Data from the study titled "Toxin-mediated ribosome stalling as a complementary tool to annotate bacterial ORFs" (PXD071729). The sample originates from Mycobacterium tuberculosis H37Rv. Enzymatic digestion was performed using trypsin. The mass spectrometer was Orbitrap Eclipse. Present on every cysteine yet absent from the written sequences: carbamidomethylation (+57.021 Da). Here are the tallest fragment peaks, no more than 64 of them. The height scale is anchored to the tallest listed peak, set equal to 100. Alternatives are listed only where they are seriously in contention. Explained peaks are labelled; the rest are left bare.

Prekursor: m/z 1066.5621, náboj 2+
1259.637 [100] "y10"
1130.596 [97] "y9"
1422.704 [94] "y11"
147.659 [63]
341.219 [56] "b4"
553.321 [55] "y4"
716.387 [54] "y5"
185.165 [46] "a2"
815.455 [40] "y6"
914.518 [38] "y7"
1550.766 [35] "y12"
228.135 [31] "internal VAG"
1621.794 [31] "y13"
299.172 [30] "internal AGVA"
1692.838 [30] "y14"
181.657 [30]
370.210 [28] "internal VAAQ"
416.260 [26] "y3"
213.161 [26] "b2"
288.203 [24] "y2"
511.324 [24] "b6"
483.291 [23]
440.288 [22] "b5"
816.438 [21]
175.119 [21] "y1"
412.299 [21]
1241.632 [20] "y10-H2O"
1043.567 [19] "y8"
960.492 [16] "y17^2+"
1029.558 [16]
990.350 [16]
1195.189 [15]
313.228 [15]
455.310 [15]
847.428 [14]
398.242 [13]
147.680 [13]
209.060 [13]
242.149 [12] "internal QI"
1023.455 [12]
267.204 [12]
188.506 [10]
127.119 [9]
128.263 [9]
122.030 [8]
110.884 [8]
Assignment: LVAGVAAQYESEVVYHQIR 99%
PTMs: none; Theoretical neutral mass: 2131.1062 Da; Precursor mass error: +1.6 ppm; Share of listed intensity explained: 73%; Bonds covered: 16 of 18; Species: Mycobacterium tuberculosis; Order taken from the database: L1-V2, A3-G4